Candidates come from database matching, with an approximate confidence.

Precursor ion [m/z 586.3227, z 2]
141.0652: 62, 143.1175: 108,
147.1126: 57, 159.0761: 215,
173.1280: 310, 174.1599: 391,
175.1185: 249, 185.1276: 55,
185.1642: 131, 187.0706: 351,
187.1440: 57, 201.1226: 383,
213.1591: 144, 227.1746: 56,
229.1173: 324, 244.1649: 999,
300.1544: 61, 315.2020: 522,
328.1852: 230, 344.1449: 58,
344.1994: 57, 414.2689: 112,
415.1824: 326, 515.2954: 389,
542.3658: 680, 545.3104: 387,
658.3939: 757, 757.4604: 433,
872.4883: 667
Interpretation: ADLDVIMVAPK [0.99]
Chemical formula: C52H90N12O16S
Calculated monoisotopic mass: 1170.6318 Da
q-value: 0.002
Neutral mass: 1170.631 Da
Annotated peaks:
141.0652: 62 <unassigned>, 143.1175: 108 <unassigned>,
147.1126: 57 <y1>, 159.0761: 215 <a2>,
173.1280: 310 <unassigned>, 174.1599: 391 <unassigned>,
175.1185: 249 <unassigned>, 185.1276: 55 <unassigned>,
185.1642: 131 <internal VI-CO>, 187.0706: 351 <b2>,
187.1440: 57 <unassigned>, 201.1226: 383 <internal DL-CO>,
213.1591: 144 <internal VI>, 227.1746: 56 <unassigned>,
229.1173: 324 <internal DL>, 244.1649: 999 <y2>,
300.1544: 61 <b3>, 315.2020: 522 <y3>,
328.1852: 230 <internal LDV>, 344.1449: 58 <internal DLD>,
344.1994: 57 <internal VIM>, 414.2689: 112 <y4>,
415.1824: 326 <b4>, 515.2954: 389 <unassigned>,
542.3658: 680 <unassigned>, 545.3104: 387 <y5>,
658.3939: 757 <y6>, 757.4604: 433 <y7>,
872.4883: 667 <y8>

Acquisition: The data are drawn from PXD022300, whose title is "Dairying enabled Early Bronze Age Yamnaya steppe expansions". Conditions of this sample: organism: Homo sapiens; material: dental calculus (ancient). Digested with trypsin. Data acquired on Q Exactive HF.